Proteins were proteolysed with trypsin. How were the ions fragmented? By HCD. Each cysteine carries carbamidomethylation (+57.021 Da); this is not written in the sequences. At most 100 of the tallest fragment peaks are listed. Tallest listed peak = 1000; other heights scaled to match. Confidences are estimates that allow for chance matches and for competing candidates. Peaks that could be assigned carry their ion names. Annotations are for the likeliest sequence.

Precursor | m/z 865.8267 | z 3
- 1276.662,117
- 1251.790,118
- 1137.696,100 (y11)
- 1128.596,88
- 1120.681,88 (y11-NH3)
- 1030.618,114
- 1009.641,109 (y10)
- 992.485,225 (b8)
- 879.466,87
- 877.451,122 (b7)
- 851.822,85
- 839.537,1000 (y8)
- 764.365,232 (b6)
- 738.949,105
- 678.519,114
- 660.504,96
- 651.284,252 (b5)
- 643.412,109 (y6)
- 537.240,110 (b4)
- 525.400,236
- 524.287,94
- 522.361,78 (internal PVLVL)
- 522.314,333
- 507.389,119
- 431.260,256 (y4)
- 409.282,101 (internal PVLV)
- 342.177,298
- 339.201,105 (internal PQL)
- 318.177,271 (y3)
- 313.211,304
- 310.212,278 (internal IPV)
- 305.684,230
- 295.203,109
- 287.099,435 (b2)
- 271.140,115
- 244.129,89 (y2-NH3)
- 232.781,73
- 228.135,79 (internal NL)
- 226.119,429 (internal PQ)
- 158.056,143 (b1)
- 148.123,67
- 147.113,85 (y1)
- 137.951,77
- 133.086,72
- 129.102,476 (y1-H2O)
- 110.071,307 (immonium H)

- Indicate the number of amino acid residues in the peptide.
  It has 23 residues.

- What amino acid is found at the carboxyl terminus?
  Lysine, K.

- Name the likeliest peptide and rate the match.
  [+43.0058]-NELHNLLDKPQLQGIPVLVLGNK
ID confidence: fairly confident